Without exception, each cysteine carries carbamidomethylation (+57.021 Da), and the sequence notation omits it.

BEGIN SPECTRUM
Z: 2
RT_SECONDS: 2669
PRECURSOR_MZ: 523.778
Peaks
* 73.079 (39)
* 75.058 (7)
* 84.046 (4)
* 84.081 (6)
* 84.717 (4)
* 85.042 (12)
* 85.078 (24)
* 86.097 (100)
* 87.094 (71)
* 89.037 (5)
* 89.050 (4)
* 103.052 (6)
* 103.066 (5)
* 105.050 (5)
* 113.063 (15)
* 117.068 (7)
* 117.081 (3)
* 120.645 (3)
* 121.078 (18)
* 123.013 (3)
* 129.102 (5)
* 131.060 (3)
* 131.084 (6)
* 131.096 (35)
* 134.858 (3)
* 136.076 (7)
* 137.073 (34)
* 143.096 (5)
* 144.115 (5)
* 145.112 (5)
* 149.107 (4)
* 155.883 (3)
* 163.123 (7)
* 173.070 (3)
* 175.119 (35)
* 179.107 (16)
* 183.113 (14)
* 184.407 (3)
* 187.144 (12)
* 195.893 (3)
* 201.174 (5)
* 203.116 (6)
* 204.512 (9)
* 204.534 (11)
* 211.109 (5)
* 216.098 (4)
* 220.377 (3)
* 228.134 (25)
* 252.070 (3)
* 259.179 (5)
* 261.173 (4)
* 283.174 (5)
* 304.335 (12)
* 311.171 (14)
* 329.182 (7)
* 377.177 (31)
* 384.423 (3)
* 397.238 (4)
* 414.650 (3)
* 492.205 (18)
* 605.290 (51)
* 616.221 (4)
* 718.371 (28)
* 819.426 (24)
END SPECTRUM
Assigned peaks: 86.097 = immonium L/I | 175.119 = y1 | 211.109 = b2-NH3 | 216.098 = internal NT | 228.134 = b2 | 311.171 = b3-H2O | 329.182 = b3 | 377.177 = y3 | 492.205 = y4 | 605.290 = y5 | 718.371 = y6 | 819.426 = y7
Peptide: LNTILDSDR, confident, 99%
Theoretical neutral mass: 1045.5404 Da
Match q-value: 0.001
Observed mass: 1045.541 Da
Stretches of unproven order: L1-N2, S7-D8

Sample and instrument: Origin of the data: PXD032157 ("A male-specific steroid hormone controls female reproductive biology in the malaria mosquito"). The sample material stems from Anopheles gambiae str. PEST. Recorded for this sample: material: female atrium (lower reproductive tract); treatment: mated to unlabelled male; time: 24 hours post-mating; extract: pellet (insoluble fraction). Protease: trypsin. Instrument: Q Exactive HF, HCD.